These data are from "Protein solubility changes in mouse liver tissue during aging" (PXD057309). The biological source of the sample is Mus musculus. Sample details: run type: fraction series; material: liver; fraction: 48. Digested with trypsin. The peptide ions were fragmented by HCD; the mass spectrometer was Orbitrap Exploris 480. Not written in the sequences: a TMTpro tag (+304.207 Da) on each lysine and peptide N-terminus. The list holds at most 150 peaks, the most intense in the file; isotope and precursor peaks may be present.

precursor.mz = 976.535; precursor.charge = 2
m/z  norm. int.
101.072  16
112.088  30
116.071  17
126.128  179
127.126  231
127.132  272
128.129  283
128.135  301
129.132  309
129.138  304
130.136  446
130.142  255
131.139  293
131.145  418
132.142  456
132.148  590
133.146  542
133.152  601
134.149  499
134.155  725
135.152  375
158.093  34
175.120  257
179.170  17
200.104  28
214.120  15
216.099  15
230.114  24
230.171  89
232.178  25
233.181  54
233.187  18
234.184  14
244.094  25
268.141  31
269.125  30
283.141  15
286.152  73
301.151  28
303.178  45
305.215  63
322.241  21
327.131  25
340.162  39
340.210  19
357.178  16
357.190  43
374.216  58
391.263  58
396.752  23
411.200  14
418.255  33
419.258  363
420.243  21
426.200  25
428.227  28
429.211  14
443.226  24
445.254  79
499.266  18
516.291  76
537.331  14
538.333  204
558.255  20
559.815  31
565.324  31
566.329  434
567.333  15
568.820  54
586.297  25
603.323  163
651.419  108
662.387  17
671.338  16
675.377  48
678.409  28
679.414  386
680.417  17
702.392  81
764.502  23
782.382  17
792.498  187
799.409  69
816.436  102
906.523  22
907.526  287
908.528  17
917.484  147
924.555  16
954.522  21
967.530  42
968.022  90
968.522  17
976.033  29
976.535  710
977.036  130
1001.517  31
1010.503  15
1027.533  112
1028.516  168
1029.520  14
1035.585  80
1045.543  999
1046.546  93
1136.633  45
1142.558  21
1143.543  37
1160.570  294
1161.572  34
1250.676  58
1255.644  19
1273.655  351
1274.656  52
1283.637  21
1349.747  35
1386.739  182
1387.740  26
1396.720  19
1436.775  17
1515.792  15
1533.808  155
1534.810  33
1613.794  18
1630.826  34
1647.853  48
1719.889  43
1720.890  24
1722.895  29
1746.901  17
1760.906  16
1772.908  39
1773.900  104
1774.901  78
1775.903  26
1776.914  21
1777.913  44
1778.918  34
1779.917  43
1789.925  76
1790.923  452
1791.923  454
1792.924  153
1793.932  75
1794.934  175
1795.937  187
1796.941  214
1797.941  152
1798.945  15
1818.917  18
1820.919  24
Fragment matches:
  175.120 y(1) +R
  303.178 y(2) +Q
  374.216 y(3) +A
  445.254 y(4) +A
  516.291 y(5) +A
  603.323 y(6) +S
  702.392 y(7) +V
  816.436 y(8) +N
  917.484 y(9) +T
  1045.543 y(10) +Q
  1160.570 y(11) +D
  1273.655 y(12) +L
  1386.739 y(13) +I
  1533.808 y(14) +F
  419.258 b(1) +N
  566.329 b(2) +F
  679.414 b(3) +I
  792.498 b(4) +L
  907.526 b(5) +D
  1035.585 b(6) +Q
  1136.633 b(7) +T
  1250.676 b(8) +N
  1349.747 b(9) +V
  1436.775 b(10) +S
  158.093 y(1)-17
  286.152 y(2)-17
  357.190 y(3)-17
  428.227 y(4)-17
  499.266 y(5)-17
  586.297 y(6)-17
  799.409 y(8)-17
  1027.533 y(10)-18
  1028.516 y(10)-17
  1142.558 y(11)-18
  1143.543 y(11)-17
  1255.644 y(12)-18
  1515.792 y(14)-18
  662.387 b(3)-17
  1760.906 b(14)-17
  391.263 a(1)
  538.333 a(2)
  651.419 a(3)
  764.502 a(4)
  967.530 prec-18^2
  968.022 prec-17^2
  976.535 prec^2
  200.104 int AQ
  214.120 int NV
  216.099 int TN
  230.114 int QT
  244.094 int DQ
  283.141 int NVS-18
  301.151 int NVS
  357.178 int LDQ
  443.226 int QTNV
  101.072 imm Q
  112.088 imm R-17
  305.215 tag ion
  126.128 reporter
  127.126 reporter
  127.132 reporter
  128.129 reporter
  128.135 reporter
  129.132 reporter
  129.138 reporter
  130.136 reporter
  130.142 reporter
  131.139 reporter
  131.145 reporter
  132.142 reporter
  132.148 reporter
  133.146 reporter
  133.152 reporter
  134.149 reporter
  134.155 reporter
  135.152 reporter
  567.333 b(2)+i
  680.417 b(3)+i
  908.528 b(5)+i
  968.522 prec-17^2+i
  977.036 prec^2+i
  1029.520 y(10)-17+i
  1046.546 y(10)+i
  1161.572 y(11)+i
  1274.656 y(12)+i
  1387.740 y(13)+i
  1534.810 y(14)+i
Potential peptides:
1) NFILDQTNVSAAAQR [99%]
Molecular formula: C78[13C]7H139N23[15N]2O27
Monoisotopic mass: 1951.0448 Da
Matched intensity: 80%
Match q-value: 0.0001
Source protein: Heterogeneous nuclear ribonucleoprotein U (Hnrnpu, Q8VEK3)
Protein's organism: Mus musculus